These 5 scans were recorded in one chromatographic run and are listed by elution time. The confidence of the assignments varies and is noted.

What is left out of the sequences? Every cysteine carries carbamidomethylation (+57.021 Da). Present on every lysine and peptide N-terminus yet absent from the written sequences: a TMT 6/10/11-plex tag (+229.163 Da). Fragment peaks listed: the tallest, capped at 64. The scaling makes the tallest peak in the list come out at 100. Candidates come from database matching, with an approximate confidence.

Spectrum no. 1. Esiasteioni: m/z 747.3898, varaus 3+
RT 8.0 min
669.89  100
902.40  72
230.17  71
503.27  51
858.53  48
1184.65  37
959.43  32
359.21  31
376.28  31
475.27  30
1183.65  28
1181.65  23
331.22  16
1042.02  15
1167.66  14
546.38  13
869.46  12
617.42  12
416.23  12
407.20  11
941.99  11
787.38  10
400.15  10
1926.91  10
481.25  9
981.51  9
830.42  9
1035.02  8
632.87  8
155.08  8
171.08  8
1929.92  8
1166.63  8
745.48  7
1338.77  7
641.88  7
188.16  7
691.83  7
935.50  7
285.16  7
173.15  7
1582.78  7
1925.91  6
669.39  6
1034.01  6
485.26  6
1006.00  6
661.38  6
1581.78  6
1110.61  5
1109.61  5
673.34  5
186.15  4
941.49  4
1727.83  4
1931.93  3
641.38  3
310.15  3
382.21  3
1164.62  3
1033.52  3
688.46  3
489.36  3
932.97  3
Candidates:
#1 EGSP(ox)GNDGPP(ox)GRP(ox)GAAGIK (0.70)
Observed mass: 2239.148 Da
Matched peaks:
669.89  100 <y12++>
902.40  72 <b7>
230.17  71 <whole tag>
503.27  51 <b3>
858.53  48 <y7>
1184.65  37 <?>
959.43  32 <b8>
359.21  31 <b1>
376.28  31 <y1>
475.27  30 <a3>
1183.65  28 <?>
1181.65  23 <?>
331.22  16 <a1>
1042.02  15 <?>
1167.66  14 <y10-NH3>
546.38  13 <y3>
869.46  12 <y16++>
617.42  12 <y4>
416.23  12 <b2>
407.20  11 <?>
941.99  11 <?>
787.38  10 <b6>
400.15  10 <int P(ox)GND>
1926.91  10 <?>
481.25  9 <?>
981.51  9 <?>
830.42  9 <?>
1035.02  8 <?>
632.87  8 <y11-NH3++>
155.08  8 <int GP>
171.08  8 <int P(ox)G>
1929.92  8 <?>
1166.63  8 <?>
745.48  7 <y6>
1338.77  7 <y12>
641.88  7 <?>
188.16  7 <?>
691.83  7 <b12++>
935.50  7 <?>
285.16  7 <?>
173.15  7 <?>
1582.78  7 <?>
1925.91  6 <?>
669.39  6 <?>
1034.01  6 <?>
485.26  6 <b3-H2O>
1006.00  6 <?>
661.38  6 <y12-NH3++>
1581.78  6 <?>
1110.61  5 <?>
1109.61  5 <?>
673.34  5 <b5>
186.15  4 <?>
941.49  4 <y18++>
1727.83  4 <?>
1931.93  3 <?>
641.38  3 <y11++>
310.15  3 <?>
382.21  3 <?>
1164.62  3 <?>
1033.52  3 <?>
688.46  3 <y5>
489.36  3 <y2>
932.97  3 <y18-NH3++>

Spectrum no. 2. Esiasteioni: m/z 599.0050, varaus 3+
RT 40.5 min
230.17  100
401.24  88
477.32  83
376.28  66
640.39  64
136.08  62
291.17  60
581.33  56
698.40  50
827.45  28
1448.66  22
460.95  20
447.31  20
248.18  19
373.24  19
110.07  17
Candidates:
#1 GNPTVEVDLYTK as its M+1 isotope (0.99)
Explained intensity: 80% | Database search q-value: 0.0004 | Observed mass: 1793.993 Da (M+1 peak) | Residues whose order the peaks leave open: G1-N2, P3-V5, V7-L9
Matched peaks:
230.17  100 <whole tag>
401.24  88 <b2>
477.32  83 <y2>
376.28  66 <y1>
640.39  64 <y3>
136.08  62 <imm(Y)>
291.17  60 <?>
581.33  56 <b4-H2O>
698.40  50 <b5>
827.45  28 <b6>
1448.66  22 <?>
460.95  20 <?>
447.31  20 <?>
248.18  19 <?>
373.24  19 <a2>
110.07  17 <?>

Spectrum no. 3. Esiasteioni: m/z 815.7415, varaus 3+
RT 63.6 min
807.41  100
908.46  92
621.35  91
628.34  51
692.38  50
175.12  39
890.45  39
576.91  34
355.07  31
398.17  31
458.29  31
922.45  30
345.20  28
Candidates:
#1 DLYANTVLSGGTTMYPGIADR as its M+1 isotope (0.90)
Explained intensity: 56% | Observed mass: 2444.203 Da (M+1 peak) | Residues whose order the peaks leave open: N5-T13, M14-Y15, P16-D20
Matched peaks:
807.41  100 <?>
908.46  92 <?>
621.35  91 <b3>
628.34  51 <y6>
692.38  50 <b4>
175.12  39 <y1>
890.45  39 <b6-NH3>
576.91  34 <?>
355.07  31 <?>
398.17  31 <?>
458.29  31 <b2>
922.45  30 <y8>
345.20  28 <b1>

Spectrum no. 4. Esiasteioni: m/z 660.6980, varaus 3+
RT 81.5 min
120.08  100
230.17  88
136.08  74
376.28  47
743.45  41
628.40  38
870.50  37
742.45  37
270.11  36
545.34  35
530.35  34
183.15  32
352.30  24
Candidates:
#1 WVLNPGDGAFYGPK as its M+1 isotope (0.80)
Observed mass: 1979.072 Da (M+1 peak)
Matched peaks:
120.08  100 <imm(F)>
230.17  88 <whole tag>
136.08  74 <imm(Y)>
376.28  47 <y1>
743.45  41 <b4 isotope>
628.40  38 <b3>
870.50  37 <?>
742.45  37 <b4>
270.11  36 <int PGD>
545.34  35 <?>
530.35  34 <y3>
183.15  32 <?>
352.30  24 <?>

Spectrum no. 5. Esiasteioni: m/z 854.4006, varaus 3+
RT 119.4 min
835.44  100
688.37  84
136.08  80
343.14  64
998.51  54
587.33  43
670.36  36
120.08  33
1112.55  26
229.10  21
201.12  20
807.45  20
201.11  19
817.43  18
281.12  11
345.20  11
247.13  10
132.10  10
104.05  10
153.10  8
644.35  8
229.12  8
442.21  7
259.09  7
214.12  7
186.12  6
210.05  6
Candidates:
#1 DIETFYNTTVEEMPMNVADL (0.90)
Explained intensity: 95% | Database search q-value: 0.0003 | Observed mass: 2560.180 Da | Residues whose order the peaks leave open: I2-E3, T8-A18
Matched peaks:
835.44  100 <b5>
688.37  84 <b4>
136.08  80 <imm(Y)>
343.14  64 <int PMN>
998.51  54 <b6>
587.33  43 <b3>
670.36  36 <b4-H2O>
120.08  33 <imm(F)>
1112.55  26 <b7>
229.10  21 <int MP>
201.12  20 <int TV>
807.45  20 <a5>
201.11  19 <int MP-CO>
817.43  18 <b5-H2O>
281.12  11 <?>
345.20  11 <b1>
247.13  10 <y2>
132.10  10 <y1>
104.05  10 <imm(M)>
153.10  8 <?>
644.35  8 <?>
229.12  8 <y2-H2O>
442.21  7 <int PMNV>
259.09  7 <int EE>
214.12  7 <int NV>
186.12  6 <int NV-CO>
210.05  6 <?>

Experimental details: The biological source of the sample is Danio rerio. Zebrafish were exposed for 21 days to the aromatase inhibitor fadrozole at 0, 0.1, 1 and 10 µg/L in a fish short-term reproduction assay to link aromatase inhibition with reproductive effects. Liver and gonad proteomes of each sex were quantified by TMT-6plex, with the dose groups and replicates pooled into one multiplexed run per tissue. Tissue homogenized in urea/thiourea/CHAPS/TEAB; TCEP reduction, iodoacetamide alkylation, overnight trypsin digestion; TMT-6plex labelling and pooling; nanoLC gradient 5–95% acetonitrile, data-dependent acquisition on Q Exactive. Conditions of this sample: material: testis; time: 21 days exposure. Proteolysis was carried out with trypsin. Run on Q Exactive.